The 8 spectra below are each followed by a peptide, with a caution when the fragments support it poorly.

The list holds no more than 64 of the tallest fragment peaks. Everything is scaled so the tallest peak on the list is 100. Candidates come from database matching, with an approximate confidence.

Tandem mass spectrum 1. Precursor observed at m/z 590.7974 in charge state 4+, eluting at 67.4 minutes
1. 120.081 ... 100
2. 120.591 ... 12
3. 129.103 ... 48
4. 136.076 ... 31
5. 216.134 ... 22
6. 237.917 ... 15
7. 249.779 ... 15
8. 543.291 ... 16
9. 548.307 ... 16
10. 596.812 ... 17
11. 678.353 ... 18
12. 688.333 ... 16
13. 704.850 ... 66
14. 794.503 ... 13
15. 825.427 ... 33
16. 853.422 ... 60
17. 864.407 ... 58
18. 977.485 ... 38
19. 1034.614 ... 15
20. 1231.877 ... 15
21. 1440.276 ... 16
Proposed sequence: DLRGTYFVSESKISNDSNSLK
Reliability: fairly high
Calculated monoisotopic mass: 2359.1656 Da | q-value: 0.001 | Source protein: Kinesin-like protein KIF20B isoform X1 (LOC113499871, A0A7E5W7P1) | Neutral mass: 2359.160 Da
Fragment ions: {"120.08": "immonium F", "129.10": "y1-H2O", "136.08": "immonium Y", "216.13": "int. SK", "543.29": "b5", "548.31": "y5", "596.81": "y11++", "704.85": "y13++", "825.43": "a7", "853.42": "b7", "864.41": "y8", "977.49": "y9"}

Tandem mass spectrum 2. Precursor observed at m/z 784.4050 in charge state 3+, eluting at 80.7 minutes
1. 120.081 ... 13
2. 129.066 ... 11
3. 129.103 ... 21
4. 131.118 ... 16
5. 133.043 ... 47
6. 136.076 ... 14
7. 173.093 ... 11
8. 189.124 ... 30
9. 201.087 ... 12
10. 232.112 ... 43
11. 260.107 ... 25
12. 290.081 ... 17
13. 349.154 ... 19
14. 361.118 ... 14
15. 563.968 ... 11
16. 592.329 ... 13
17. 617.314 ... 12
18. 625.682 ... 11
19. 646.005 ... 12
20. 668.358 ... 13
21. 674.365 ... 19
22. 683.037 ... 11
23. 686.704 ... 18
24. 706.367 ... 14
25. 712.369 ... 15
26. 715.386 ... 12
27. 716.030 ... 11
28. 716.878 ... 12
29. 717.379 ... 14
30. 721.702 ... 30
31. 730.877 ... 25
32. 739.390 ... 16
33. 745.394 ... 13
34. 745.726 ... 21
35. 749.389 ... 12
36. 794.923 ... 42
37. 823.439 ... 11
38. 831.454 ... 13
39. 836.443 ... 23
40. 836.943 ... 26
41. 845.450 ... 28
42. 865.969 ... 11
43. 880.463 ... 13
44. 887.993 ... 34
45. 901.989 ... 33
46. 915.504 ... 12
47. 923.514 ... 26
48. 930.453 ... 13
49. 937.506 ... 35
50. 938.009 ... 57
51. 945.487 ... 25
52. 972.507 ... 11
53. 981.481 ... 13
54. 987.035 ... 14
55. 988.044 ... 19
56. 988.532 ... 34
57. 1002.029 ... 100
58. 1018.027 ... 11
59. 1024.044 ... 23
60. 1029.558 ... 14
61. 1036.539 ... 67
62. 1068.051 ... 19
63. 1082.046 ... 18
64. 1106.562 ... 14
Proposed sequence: LC(cam)TGAREAAFRNIKTIAEC(cam)VA
Reliability: fairly high
Calculated monoisotopic mass: 2350.1886 Da | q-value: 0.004 | Neutral mass: 2350.193 Da
Fragment ions: {"120.08": "immonium F", "133.04": "immonium C(cam)", "189.12": "y2", "349.15": "y3", "361.12": "int. AEC(cam)", "617.31": "b11++", "730.88": "b13++", "794.92": "b14++", "836.44": "b15-H2O++", "836.94": "b15-NH3++", "845.45": "b15++", "901.99": "b16++", "930.45": "b9", "937.51": "b17++", "938.01": "b17++ isotope", "1002.03": "b18++", "1082.05": "b19++"}

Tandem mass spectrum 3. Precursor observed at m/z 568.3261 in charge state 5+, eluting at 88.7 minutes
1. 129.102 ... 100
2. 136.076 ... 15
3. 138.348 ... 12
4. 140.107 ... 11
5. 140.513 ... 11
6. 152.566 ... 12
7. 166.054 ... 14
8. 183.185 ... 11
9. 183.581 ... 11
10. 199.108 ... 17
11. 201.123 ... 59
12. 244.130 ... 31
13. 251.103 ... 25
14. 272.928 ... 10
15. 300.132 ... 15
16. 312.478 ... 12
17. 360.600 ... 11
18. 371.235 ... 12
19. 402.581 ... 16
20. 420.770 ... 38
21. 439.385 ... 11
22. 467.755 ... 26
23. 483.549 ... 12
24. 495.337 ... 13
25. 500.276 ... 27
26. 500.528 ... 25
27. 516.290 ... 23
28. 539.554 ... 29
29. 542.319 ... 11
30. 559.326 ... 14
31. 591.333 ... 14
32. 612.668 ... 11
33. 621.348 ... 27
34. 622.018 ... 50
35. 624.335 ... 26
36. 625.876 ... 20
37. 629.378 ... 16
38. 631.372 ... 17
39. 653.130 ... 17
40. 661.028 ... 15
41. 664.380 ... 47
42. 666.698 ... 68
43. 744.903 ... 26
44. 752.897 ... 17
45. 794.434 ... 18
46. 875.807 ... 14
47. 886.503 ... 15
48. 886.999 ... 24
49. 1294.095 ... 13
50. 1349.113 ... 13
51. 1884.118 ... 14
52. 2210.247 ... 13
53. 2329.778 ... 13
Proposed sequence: DLKGAKKVPEAIVNKIIRSFKSN(deam)HGS
Reliability: very low
Alternatives: DLKGAKKVPEAIVN(deam)KIIRSFKSNHGS, very low
Neutral mass: 2836.594 Da
Fragment ions for the leading candidate: {"199.11": "b4-NH3++", "201.12": "a2", "300.13": "y3", "371.24": "b7++", "420.77": "b8++", "591.33": "y16+++", "624.34": "int. PEAIVN", "625.88": "b12++", "666.70": "y18+++", "744.90": "y13++", "794.43": "y14++", "886.50": "y16++", "887.00": "y16++ isotope"}

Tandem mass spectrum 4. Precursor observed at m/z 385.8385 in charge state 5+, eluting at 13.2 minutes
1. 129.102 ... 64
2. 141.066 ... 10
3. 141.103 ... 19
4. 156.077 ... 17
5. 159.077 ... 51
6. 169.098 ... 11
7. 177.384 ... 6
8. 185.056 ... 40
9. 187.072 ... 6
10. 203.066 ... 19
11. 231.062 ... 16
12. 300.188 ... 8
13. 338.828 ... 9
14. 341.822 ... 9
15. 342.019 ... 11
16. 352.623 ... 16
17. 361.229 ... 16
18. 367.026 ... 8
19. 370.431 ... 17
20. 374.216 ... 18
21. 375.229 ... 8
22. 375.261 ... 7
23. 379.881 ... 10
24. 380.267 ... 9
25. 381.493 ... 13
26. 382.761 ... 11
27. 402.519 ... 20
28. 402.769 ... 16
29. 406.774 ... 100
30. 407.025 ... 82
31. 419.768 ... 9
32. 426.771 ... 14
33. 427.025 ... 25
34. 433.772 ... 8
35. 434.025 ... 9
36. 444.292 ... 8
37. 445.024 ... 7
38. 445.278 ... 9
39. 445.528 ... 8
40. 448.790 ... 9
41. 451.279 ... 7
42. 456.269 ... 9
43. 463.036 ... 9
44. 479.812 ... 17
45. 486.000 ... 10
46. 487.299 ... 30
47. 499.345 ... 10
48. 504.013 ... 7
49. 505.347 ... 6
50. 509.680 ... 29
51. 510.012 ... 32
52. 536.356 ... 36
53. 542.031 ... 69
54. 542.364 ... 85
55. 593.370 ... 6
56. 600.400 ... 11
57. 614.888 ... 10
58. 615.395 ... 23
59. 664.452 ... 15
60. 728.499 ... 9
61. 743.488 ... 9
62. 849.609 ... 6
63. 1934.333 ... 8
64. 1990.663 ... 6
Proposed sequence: DDAPAKKKLSKKKLARQ
Reliability: high
Calculated monoisotopic mass: 1924.1582 Da | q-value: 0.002 | Source protein: Large ribosomal subunit protein uL22 (LOC113503318, A0A7E5WJV7) | Neutral mass: 1924.156 Da
Fragment ions: {"203.07": "a2", "231.06": "b2", "374.22": "y3", "479.81": "y8++", "486.00": "y12+++", "487.30": "y4", "509.68": "y13+++", "510.01": "y13+++ isotope", "536.36": "y9++", "542.03": "y14+++", "542.36": "y14+++ isotope", "600.40": "y10++", "615.40": "y5", "664.45": "y11++", "728.50": "y12++", "743.49": "y6"}

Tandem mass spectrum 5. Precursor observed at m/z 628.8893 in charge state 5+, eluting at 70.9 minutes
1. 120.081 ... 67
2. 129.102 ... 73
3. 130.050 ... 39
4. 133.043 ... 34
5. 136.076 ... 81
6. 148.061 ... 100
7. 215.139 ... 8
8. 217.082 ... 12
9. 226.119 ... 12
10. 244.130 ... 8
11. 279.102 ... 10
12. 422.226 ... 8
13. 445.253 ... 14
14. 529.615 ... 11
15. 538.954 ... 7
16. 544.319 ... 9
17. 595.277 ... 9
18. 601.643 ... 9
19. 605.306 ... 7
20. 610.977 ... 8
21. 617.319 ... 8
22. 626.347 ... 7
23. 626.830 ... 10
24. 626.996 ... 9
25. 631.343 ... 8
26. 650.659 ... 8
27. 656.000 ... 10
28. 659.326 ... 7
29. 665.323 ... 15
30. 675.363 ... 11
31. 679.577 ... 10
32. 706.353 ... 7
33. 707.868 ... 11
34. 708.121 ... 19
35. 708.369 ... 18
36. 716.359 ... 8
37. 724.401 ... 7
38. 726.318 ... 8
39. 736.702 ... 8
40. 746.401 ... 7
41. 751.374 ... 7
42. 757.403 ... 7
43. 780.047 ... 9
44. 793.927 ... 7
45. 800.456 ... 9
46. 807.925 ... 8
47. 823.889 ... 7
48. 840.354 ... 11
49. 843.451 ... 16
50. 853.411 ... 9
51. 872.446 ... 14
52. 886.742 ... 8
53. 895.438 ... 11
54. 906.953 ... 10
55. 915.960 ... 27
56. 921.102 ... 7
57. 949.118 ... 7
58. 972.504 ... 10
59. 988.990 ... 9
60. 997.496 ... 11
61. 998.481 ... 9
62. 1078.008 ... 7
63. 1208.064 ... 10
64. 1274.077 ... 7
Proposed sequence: DEKQKETIQSKN(deam)ALESYC(cam)FNMKSTME
Reliability: medium
Alternatives: DEKQKETIQ(deam)SKNALESYC(cam)FNMKSTME, very low
Neutral mass: 3139.410 Da
Fragment ions for the leading candidate: {"120.08": "immonium F", "130.05": "y1-H2O", "133.04": "immonium C(cam)", "136.08": "immonium Y", "148.06": "y1", "215.14": "int. TI", "217.08": "a2", "244.13": "int. KN(deam)", "279.10": "y2", "538.95": "b14+++", "595.28": "y5", "610.98": "b16+++", "665.32": "b17+++", "726.32": "y6", "751.37": "b13++", "807.93": "b14++", "840.35": "y7", "872.45": "b15++", "906.95": "b16-H2O++", "915.96": "b16++", "921.10": "b23+++", "972.50": "b8", "988.99": "b17-NH3++", "997.50": "b17++", "1208.06": "b20++"}

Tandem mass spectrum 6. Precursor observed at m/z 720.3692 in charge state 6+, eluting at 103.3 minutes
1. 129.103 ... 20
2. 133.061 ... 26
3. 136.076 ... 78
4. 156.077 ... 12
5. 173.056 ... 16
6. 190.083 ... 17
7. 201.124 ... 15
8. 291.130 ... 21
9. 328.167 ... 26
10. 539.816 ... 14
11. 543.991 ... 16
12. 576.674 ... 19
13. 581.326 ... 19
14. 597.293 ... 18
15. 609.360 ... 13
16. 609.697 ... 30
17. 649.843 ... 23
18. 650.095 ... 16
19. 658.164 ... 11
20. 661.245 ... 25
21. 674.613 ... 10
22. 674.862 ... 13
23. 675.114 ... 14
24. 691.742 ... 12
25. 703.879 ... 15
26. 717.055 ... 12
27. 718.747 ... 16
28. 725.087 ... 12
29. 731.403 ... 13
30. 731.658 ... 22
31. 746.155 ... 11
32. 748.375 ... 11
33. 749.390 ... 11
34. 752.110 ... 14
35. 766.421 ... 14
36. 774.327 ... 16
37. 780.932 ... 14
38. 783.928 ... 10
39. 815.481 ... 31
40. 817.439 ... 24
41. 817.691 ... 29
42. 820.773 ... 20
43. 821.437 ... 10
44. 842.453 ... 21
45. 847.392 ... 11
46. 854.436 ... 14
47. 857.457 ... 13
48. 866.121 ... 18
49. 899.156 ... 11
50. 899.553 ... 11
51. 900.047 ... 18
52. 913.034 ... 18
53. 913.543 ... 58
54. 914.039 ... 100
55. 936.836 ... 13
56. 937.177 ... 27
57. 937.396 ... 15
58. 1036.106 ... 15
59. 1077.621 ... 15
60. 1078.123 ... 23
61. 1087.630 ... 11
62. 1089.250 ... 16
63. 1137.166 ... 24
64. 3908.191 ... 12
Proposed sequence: DGLRKVNKSYPLLSTRVEESGEHVILGTGELYLDC(cam)VMH as its M+2 isotope
Reliability: fairly high
Calculated monoisotopic mass: 4314.1777 Da | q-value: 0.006 | Source protein: 116 kDa U5 small nuclear ribonucleoprotein component (LOC113494621, A0A7E5VKK1) | Neutral mass: 4316.172 Da (M+2 peak)
Fragment ions: {"136.08": "immonium Y", "156.08": "y1", "173.06": "b2", "581.33": "b10++", "661.25": "y5", "766.42": "b7-NH3", "774.33": "y6", "866.12": "b23+++", "899.16": "b24+++", "936.84": "b25+++", "937.18": "b25+++ isotope", "937.40": "y7", "1089.25": "b30+++"}

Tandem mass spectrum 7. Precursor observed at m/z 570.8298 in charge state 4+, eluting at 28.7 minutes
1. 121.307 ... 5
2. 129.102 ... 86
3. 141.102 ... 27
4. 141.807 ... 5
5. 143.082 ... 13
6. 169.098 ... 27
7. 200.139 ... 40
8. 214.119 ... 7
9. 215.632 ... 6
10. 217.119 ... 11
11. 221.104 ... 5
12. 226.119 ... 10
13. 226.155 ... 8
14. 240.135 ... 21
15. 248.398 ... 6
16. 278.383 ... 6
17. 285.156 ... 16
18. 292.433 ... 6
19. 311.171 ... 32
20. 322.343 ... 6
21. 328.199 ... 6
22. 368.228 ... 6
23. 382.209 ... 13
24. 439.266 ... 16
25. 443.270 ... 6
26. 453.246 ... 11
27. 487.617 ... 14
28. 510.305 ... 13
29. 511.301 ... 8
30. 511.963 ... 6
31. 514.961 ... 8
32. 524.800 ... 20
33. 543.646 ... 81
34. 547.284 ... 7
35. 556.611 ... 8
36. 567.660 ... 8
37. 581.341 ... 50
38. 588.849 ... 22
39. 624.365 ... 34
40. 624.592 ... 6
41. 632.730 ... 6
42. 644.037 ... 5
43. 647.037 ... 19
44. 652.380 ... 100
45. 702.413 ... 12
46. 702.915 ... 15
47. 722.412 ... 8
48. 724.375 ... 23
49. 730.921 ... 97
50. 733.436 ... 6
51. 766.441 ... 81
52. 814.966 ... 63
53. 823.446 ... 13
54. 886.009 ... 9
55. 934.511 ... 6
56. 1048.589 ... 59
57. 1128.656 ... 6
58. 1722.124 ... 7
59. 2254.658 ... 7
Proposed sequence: AAAKPAAAPAGGVAKPKVGKSRNY
Reliability: high
Calculated monoisotopic mass: 2279.2862 Da | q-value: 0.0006 | Source protein: Large ribosomal subunit protein eL6 (LOC113503104, A0A7E5WJ27) | Neutral mass: 2279.290 Da
Fragment ions: {"141.10": "int. PA-CO", "143.08": "b2", "169.10": "int. PA", "200.14": "int. AK", "214.12": "b3", "226.12": "int. PAG", "226.16": "int. KP", "240.14": "int. PAA", "285.16": "int. AGGV", "311.17": "int. PAAA", "368.23": "int. AAKP", "382.21": "int. PAGGV", "439.27": "b5", "453.25": "int. PAGGVA", "487.62": "y14+++", "510.31": "b6", "511.30": "y15+++", "524.80": "y9++", "543.65": "y16+++", "581.34": "b7", "588.85": "y10++", "624.37": "y11++", "647.04": "y20+++", "652.38": "b8", "702.41": "y13++", "702.92": "y13++ isotope", "722.41": "y14-NH3++", "724.38": "y6", "730.92": "y14++", "766.44": "y15++", "814.97": "y16++", "823.45": "y7", "886.01": "y18++", "934.51": "b12", "1048.59": "y9"}

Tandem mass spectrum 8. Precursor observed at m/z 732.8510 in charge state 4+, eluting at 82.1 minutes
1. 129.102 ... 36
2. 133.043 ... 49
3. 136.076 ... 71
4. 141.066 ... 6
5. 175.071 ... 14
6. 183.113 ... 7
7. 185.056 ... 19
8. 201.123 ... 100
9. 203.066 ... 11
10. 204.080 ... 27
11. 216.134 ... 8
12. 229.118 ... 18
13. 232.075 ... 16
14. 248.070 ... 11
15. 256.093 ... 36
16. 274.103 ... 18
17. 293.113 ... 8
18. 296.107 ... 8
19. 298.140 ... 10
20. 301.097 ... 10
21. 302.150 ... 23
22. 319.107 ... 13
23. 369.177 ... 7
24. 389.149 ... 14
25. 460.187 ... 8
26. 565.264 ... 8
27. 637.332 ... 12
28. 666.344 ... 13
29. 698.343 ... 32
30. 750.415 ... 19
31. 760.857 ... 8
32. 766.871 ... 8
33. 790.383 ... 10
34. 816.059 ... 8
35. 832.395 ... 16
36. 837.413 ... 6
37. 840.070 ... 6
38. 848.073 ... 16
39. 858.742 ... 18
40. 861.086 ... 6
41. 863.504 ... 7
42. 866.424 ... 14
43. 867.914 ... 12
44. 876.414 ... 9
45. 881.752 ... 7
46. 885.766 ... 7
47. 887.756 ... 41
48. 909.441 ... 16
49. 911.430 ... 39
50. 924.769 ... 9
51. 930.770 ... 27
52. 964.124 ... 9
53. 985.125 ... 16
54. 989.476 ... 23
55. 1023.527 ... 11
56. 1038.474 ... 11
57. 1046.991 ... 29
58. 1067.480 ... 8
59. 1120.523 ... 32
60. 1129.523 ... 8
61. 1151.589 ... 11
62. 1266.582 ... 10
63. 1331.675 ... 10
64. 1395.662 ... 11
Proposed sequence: DSAISSKFN(deam)GVSAGNGRTGEERYLEPW
Reliability: fairly high
Calculated monoisotopic mass: 2927.3686 Da | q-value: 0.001 | Source protein: Ataxin-2 homolog isoform X1 (LOC113503090, A0A7E5WK36) | Neutral mass: 2927.375 Da
Fragment ions: {"136.08": "immonium Y", "175.07": "a2", "185.06": "b2-H2O", "203.07": "b2", "256.09": "b3-H2O", "274.10": "b3", "302.15": "y2", "369.18": "b4-H2O", "832.40": "y14++", "848.07": "y23+++", "867.91": "y15++", "876.41": "b25+++", "885.77": "y24+++", "909.44": "y25+++", "911.43": "y16++", "989.48": "y18++", "1038.47": "y19-NH3++", "1046.99": "y19++", "1120.52": "y20++"}

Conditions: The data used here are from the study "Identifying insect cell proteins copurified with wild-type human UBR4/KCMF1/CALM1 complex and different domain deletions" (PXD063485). Derived from Trichoplusia ni. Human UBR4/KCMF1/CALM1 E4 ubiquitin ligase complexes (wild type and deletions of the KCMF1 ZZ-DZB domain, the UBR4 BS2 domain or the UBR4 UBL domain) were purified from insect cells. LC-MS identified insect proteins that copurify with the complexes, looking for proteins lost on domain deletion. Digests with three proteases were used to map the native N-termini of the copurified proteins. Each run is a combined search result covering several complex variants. Experimental condition: strain: High Five cells; material: purified recombinant human UBR4/KCMF1/CALM1 complex with copurified insect proteins; extract: HisTrap affinity and size-exclusion purification. The peptides result from digestion with Asp-N. The spectra come from Orbitrap Exploris 480, and fragmentation was by HCD.